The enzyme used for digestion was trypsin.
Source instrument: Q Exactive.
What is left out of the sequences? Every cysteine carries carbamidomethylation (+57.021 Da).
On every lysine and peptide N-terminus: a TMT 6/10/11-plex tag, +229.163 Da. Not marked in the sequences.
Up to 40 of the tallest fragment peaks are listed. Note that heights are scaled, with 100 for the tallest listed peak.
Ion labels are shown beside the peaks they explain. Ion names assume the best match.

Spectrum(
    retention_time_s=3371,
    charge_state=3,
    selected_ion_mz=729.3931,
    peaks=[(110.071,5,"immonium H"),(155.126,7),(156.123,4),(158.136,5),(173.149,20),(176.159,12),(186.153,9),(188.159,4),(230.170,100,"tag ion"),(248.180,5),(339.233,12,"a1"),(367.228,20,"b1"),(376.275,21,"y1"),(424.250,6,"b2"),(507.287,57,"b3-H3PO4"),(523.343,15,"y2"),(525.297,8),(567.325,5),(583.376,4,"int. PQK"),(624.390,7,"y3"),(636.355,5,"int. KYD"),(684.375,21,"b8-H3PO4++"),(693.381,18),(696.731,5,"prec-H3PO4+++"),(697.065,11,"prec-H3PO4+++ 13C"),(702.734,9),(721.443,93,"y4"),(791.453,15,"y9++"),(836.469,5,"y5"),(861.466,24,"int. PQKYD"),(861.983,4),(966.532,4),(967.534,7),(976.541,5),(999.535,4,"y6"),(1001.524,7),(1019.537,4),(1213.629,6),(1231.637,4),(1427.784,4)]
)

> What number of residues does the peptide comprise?
12 residues in total.

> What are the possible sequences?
{"HGT(+79.97)PQKYDPTFK": 0.99}

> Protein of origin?
Choline transporter-like protein 2 (SLC44A2, Q8IWA5), residues 12 to 23.

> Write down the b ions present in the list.
b1 and b2.